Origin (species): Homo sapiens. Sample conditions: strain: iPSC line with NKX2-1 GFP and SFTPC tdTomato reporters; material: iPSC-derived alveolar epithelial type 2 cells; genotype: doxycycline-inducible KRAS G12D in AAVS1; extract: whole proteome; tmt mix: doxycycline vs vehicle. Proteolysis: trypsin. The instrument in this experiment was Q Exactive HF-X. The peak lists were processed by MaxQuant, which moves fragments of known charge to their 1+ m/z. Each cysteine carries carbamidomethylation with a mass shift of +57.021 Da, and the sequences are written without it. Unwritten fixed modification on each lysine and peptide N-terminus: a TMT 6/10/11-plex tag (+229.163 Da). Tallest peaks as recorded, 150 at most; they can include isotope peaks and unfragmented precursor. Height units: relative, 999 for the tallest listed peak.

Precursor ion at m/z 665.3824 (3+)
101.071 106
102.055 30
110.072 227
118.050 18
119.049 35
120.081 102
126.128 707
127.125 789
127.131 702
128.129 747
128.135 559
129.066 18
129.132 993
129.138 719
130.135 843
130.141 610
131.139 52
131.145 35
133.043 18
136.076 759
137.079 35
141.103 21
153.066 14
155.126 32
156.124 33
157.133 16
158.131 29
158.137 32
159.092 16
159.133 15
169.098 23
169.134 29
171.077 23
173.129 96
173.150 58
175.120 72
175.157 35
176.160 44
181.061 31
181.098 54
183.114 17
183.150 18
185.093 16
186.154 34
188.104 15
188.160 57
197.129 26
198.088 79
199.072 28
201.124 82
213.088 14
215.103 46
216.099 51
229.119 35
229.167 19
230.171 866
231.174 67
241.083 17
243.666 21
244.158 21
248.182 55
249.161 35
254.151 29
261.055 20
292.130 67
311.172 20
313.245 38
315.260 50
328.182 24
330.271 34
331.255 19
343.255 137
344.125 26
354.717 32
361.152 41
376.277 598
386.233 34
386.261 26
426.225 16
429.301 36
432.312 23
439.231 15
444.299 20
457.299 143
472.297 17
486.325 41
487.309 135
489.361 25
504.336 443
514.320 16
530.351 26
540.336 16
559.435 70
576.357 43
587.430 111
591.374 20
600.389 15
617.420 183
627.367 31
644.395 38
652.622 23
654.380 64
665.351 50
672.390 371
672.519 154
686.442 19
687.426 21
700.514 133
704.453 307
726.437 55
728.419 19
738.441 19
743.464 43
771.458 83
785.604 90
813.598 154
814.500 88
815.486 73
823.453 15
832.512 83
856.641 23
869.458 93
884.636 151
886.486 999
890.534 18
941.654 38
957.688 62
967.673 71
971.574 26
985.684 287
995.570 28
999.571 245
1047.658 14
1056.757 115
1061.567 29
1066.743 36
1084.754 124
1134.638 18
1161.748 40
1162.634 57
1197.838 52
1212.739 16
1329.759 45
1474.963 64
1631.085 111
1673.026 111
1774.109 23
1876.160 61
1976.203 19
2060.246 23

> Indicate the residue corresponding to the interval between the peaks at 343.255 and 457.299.
Subtraction gives 114.044, which matches the residue mass of asparagine (N) (114.043).

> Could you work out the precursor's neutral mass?
Neutral mass: 1993.125 Da; formula: (m/z − 1.00728) × 3.

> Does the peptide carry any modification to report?
None to report.

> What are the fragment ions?
886.49 (b6), 129.13 (tag reporter), 230.17 (whole tag), 130.14 (tag reporter), 127.13 (tag reporter), 136.08 (imm Y), 128.13 (tag reporter), 129.14 (tag reporter), 126.13 (tag reporter), 127.13 (tag reporter), 130.14 (tag reporter), 376.28 (y1), 128.14 (tag reporter), 504.34 (y2), 672.39 (b4), 704.45 (y4), 999.57 (b7), 617.42 (y3), 457.30 (b2), 343.26 (b1), 487.31 (y2-NH3), 101.07 (imm Q), 173.13 (internal SL-CO), 869.46 (b6-NH3), 814.50 (y5-H2O), 771.46 (b5), 832.51 (y5), 201.12 (internal SL), 198.09 (internal NT-H2O), 815.49 (y5-NH3), 231.17 (whole tag 13C), 292.13 (internal YQ), 654.38 (b4-H2O), 1162.63 (b8), 131.14 (tag reporter), 216.10 (internal NT), 315.26 (a1), 215.10 (internal VD), 743.46 (a5), 486.33 (y2-H2O), 644.40 (a4), 429.30 (a2), 229.12 (internal DL), 137.08 (imm Y 13C), 131.15 (tag reporter), 995.57 (y6), 971.57 (a7), 530.35 (a3), 687.43 (y4-NH3), 244.16 (y2-NH3++), 686.44 (y4-H2O), 1134.64 (a8), 183.11 (internal SL-H2O), 540.34 (b3-H2O), 188.10 (internal NT-CO), 600.39 (y3-NH3)

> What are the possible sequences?
1. LNTNVDLYQSLQK [near certain]

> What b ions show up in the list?
b1, b2, b4, b5, b6, b7 and b8.

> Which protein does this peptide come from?
Mitochondrial intermediate peptidase (MIPEP, Q99797), residues 152 to 164.

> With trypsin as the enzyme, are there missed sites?
None.

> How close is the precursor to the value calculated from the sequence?
The calculated m/z comes out at 665.3823, for an error of +0.2 ppm.